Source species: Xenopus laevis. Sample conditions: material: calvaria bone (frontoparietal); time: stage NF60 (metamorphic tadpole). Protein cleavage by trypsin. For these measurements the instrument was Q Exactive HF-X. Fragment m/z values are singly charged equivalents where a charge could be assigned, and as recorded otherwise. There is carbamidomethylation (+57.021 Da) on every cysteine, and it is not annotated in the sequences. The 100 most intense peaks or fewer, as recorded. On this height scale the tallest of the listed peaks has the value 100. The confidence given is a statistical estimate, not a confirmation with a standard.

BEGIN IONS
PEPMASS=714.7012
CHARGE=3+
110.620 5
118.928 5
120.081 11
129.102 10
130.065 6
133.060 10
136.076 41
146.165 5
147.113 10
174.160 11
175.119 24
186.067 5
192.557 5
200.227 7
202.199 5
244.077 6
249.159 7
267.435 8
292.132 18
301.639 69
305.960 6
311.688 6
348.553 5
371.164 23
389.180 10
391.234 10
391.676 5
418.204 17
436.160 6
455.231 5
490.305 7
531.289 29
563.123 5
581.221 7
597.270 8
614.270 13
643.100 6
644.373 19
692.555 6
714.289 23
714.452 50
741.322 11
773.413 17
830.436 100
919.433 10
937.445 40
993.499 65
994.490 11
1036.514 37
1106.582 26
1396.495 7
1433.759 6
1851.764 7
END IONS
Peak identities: {"175.119": "y1", "418.204": "y3", "531.289": "y4", "644.373": "y5", "773.413": "y6", "830.436": "y7", "993.499": "y8", "1106.582": "y9", "741.322": "b7", "937.445": "b9", "1036.514": "b10", "919.433": "b9-H2O", "391.234": "internal PPPV", "490.305": "internal PPPVV", "136.076": "immonium Y"}
Interpretation: LESCGPPPVVLYGEILQDR
Match probability: 99%
Modifications: only the fixed ones
Bond coverage: 10 of 18
Organism: Xenopus laevis
Precursor neutral mass: 2141.082 Da
Order taken from the database: L1-P7, P8-V9, Q17-D18